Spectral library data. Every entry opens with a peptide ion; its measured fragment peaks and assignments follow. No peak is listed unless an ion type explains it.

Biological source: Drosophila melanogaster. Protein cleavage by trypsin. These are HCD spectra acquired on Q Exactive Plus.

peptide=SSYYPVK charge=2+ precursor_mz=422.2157
60.0453/95 = a1
70.0659/34 = immonium P
72.0816/49 = immonium V
84.0815/31 = immonium K-NH3
129.1025/54 = y1-H2O
130.0865/24 = y1-NH3
136.0759/100 = immonium Y
147.0766/100 = a2
147.1130/73 = y1
157.0611/9 = b2-H2O
169.1337/13 = PV-CO internal
175.0716/65 = b2
197.1285/15 = PV internal
246.1815/7 = y2
299.1393/14 = YY-CO internal
320.1240/13 = b3-H2O
325.2232/6 = y3-H2O
327.1343/10 = YY internal
335.1845/7 = y5²⁺
338.1344/5 = b3
343.2341/95 = y3
360.1922/4 = YPV internal
506.3007/40 = y4
669.3610/44 = y5
756.3920/13 = y6
Posterior probability: 99%